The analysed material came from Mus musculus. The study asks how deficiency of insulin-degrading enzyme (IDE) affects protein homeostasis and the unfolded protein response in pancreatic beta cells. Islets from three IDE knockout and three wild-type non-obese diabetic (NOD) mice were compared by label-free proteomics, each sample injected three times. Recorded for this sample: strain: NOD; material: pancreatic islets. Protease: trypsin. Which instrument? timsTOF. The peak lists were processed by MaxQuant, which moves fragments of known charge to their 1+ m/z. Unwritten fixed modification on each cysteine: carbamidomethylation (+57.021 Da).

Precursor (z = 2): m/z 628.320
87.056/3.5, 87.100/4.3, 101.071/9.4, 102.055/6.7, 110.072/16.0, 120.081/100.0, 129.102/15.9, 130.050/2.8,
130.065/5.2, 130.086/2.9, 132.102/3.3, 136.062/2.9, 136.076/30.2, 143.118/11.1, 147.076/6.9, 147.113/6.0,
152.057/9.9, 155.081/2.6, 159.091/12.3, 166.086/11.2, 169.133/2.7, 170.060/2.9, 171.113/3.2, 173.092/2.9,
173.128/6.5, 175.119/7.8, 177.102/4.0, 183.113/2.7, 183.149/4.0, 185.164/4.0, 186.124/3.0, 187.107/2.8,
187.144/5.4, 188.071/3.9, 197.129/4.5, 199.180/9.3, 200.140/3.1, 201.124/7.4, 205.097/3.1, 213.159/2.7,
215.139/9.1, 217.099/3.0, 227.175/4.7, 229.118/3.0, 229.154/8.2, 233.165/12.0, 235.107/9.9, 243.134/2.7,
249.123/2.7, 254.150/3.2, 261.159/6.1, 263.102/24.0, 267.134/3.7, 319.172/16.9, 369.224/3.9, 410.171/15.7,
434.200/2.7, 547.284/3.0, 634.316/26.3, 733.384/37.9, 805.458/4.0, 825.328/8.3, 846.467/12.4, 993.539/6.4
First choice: FDFLVANSQSK, almost certain, 99%
Formula: C57H86N14O18; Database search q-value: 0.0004; From protein: Synergin gamma (Synrg, Q5SV85); Species: Mus musculus; Observed mass: 1254.625 Da; Stretches of unproven order: F1-D2, A6-S10
Assignments: 87.06 [immonium N]; 101.07 [immonium Q]; 120.08 [immonium F]; 129.10 [y1-H2O]; 130.09 [y1-NH3]; 143.12 [int(VA-CO)]; 147.11 [y1]; 171.11 [int(VA)]; 185.16 [int(LV-CO)]; 213.16 [int(LV)]; 233.17 [int(FL-CO)]; 235.11 [a2]; 261.16 [int(FL)]; 263.10 [b2]; 410.17 [b3]; 634.32 [y6]; 733.38 [y7]; 846.47 [y8]; 993.54 [y9]